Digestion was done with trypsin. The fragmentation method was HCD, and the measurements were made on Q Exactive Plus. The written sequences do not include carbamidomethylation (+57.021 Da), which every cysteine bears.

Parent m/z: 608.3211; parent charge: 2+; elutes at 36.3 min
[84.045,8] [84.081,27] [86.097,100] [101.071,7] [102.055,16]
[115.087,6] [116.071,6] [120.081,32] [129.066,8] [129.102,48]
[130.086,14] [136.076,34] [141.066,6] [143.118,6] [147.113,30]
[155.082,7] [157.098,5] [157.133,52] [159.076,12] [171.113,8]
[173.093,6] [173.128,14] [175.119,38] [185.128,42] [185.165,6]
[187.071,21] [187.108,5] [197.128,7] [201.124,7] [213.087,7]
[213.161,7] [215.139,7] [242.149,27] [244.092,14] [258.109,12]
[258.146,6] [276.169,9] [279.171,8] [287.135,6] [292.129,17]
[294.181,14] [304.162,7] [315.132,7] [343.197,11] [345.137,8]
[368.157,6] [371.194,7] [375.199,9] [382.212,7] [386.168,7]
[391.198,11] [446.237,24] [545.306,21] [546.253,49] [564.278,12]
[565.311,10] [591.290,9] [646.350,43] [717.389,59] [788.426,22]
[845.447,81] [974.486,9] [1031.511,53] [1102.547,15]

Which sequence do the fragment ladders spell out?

The precursor appears at m/z 608.3211 with charge 2+; its neutral mass is 1214.628 Da.

y-ion ladder, read starting at the C-terminus, from H2O plus a proton (19.018):
y1 175.119: +156.101 = R
y2 304.162: +129.043 = E
y3 375.199: +71.037 = A
y4 446.237: +71.038 = A
y5 545.306: +99.069 = V
y6 646.350: +101.044 = T
y7 717.389: +71.039 = A
y8 788.426: +71.037 = A
y9 845.447: +57.021 = G
y10 974.486: +129.039 = E
y11 1031.511: +57.025 = G
y12 1102.547: +71.036 = A
Step from the last y ion to MH+: 113.09 = L/I

Series: b; read from: N-terminus; start: a proton (1.007):
b2 185.128: +184.121 = a gap, perhaps A + L/I
b3 242.149: +57.021 = G
b4 371.194: +129.045 = E

The match is the peptide LAGEGAATVAAER. Its calculated mass is 1214.626 Da. The steps do not tell L from I, so the letters chosen there are not shown by the ladders.

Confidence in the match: secure
Labelled peaks: 84.045 E-H2O immonium, 86.097 L/I immonium, 101.071 internal AG-CO, 102.055 E immonium, 129.066 internal AG, 143.118 internal VA-CO, 155.082 internal AT-H2O, 157.133 a2, 159.076 internal GE-CO, 171.113 internal VA, 173.093 internal AT, 173.128 internal TV-CO, 175.119 y1, 185.128 b2, 187.071 internal GE, 201.124 internal TV, 242.149 b3, 244.092 internal GEG, 258.109 internal AGE, 287.135 y2-NH3, 304.162 y2, 315.132 internal AGEG, 343.197 a4, 371.194 b4, 375.199 y3, 446.237 y4, 545.306 y5, 646.350 y6, 717.389 y7, 788.426 y8, 845.447 y9, 974.486 y10, 1031.511 y11, 1102.547 y12